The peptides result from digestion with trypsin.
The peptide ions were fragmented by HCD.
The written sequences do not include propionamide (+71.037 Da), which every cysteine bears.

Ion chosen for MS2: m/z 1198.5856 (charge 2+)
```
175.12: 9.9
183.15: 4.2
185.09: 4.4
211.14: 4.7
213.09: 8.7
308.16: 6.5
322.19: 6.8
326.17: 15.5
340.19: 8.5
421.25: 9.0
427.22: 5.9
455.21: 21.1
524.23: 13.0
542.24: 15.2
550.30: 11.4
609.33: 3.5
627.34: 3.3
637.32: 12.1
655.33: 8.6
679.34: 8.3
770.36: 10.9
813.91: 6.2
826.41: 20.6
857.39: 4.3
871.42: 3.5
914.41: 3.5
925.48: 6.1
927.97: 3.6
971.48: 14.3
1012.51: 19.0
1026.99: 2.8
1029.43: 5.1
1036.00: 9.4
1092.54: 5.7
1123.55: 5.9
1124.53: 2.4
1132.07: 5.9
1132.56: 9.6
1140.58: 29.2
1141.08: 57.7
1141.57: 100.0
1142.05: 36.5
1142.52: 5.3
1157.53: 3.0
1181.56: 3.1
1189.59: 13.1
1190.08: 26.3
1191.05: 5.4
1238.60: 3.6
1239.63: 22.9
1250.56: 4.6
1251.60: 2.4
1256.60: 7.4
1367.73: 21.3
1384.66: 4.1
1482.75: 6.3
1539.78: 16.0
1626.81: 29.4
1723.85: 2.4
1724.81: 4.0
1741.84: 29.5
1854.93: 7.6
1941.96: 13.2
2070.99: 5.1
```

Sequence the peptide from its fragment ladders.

For precursor m/z 1198.5856 and charge 2+: neutral mass 2395.157 Da.

The y ions, taken from the C-terminus, build up from water plus a proton (19.018):
y1 175.12: +156.10 = R
y2 322.19: +147.07 = F
y3 421.25: +99.06 = V
y4 550.30: +129.05 = E
y5 679.34: +129.04 = E
y6 826.41: +147.07 = F
y7 925.48: +99.07 = V
y8 1012.51: +87.03 = S
y10 1239.63: +227.12 = a gap consistent with A + R, or L/I + N, or Q + V
y11 1367.73: +128.10 = K
y12 1482.75: +115.02 = D
y13 1539.78: +57.03 = G
y14 1626.81: +87.03 = S
y15 1741.84: +115.03 = D
y16 1854.93: +113.09 = L/I
y17 1941.96: +87.03 = S
y18 2070.99: +129.03 = E
The last y ion falls 325.17 short of MH+, which corresponds to a gap of unknown composition

The b ions, taken from the N-terminus, build up from a proton (1.007):
b2 213.09: +212.08 = a gap consistent with D + P
b3 326.17: +113.08 = L/I
b4 455.21: +129.04 = E
b5 542.24: +87.03 = S
b6 655.33: +113.09 = L/I
b7 770.36: +115.03 = D
b8 857.39: +87.03 = S
b9 914.41: +57.02 = G
b10 1029.43: +115.02 = D
b11 1157.53: +128.10 = K
b12 1256.60: +99.07 = V
b13 1384.66: +128.06 = Q

Result: <212.08>LESLDSGDKVQSVFEEVFR, incomplete where a mass is shown. I and L are not distinguished.

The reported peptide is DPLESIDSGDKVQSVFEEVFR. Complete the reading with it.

212.08 = DP (calculated 212.080)
Whole peptide: calculated 2395.154 Da, measured 2395.157.

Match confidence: 99%
Assignments: 175.12 [y1+] | 183.15 [int PL-CO] | 185.09 [a2+] | 211.14 [int PL] | 213.09 [b2+] | 308.16 [b3-H2O+] | 322.19 [y2+] | 326.17 [b3+] | 340.19 [int PLE] | 421.25 [y3+] | 455.21 [b4+] | 524.23 [b5-H2O+] | 542.24 [b5+] | 550.30 [y4+] | 627.34 [a6+] | 637.32 [b6-H2O+] | 655.33 [b6+] | 679.34 [y5+] | 770.36 [b7+] | 813.91 [y14++] | 826.41 [y6+] | 857.39 [b8+] | 871.42 [y15++] | 914.41 [b9+] | 925.48 [y7+] | 927.97 [y16++] | 971.48 [y17++] | 1012.51 [y8+] | 1026.99 [y18-H2O++] | 1029.43 [b10+] | 1036.00 [y18++] | 1092.54 [y19++] | 1123.55 [y9-NH3+] | 1132.07 [y20-H2O++] | 1132.56 [y20-NH3++] | 1141.08 [y20++] | 1141.57 [y20++ M+1] | 1157.53 [b11+] | 1190.08 [precursor-NH3++] | 1238.60 [b12-H2O+] | 1239.63 [y10+] | 1256.60 [b12+] | 1367.73 [y11+] | 1384.66 [b13+] | 1482.75 [y12+] | 1539.78 [y13+] | 1626.81 [y14+] | 1724.81 [y15-NH3+] | 1741.84 [y15+] | 1854.93 [y16+] | 1941.96 [y17+] | 2070.99 [y18+]